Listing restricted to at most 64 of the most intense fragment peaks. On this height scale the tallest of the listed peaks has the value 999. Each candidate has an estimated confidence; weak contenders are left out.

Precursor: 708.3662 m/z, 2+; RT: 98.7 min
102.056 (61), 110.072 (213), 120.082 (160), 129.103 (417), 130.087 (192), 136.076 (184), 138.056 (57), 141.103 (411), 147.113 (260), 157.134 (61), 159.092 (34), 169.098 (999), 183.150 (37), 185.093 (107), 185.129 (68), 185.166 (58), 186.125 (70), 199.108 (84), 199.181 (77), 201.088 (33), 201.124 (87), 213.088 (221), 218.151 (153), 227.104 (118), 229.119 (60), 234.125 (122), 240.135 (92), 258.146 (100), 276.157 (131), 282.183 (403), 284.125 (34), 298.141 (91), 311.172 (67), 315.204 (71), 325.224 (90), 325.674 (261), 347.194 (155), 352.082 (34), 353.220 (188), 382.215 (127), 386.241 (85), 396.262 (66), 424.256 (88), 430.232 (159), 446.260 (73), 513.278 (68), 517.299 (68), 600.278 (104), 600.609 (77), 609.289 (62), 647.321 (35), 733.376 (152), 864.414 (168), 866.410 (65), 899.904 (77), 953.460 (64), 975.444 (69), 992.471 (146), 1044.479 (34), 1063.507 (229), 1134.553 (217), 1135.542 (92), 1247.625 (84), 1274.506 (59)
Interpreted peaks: 169.098 b2; 129.103 y1-H2O; 141.103 a2; 282.183 b3; 147.113 y1; 1063.507 y10; 1134.553 y11; 130.087 y1-NH3; 353.220 b4; 864.414 y8; 347.194 y3; 733.376 y7; 992.471 y9; 276.157 y2; 258.146 y2-H2O; 325.224 a4; 424.256 b5; 1247.625 y12; 446.260 y4; 975.444 y9-NH3; 517.299 y5; 185.129 internal-AL; 396.262 a5; 157.134 internal-AL-CO; 102.056 imm(E); 201.088 internal-EA
Likeliest peptide: PALAAQMSEAVAEK (prob. 99%)
Calculated mass: 1414.7126 Da; Precursor mass error: +3.7 ppm; Bonds covered: 11 of 13; Observed mass: 1414.718 Da

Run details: The sample was obtained from Homo sapiens. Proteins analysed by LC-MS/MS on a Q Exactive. The sample: method: Q Exactive, LC-MS/MS. MS2 fragmentation method: HCD.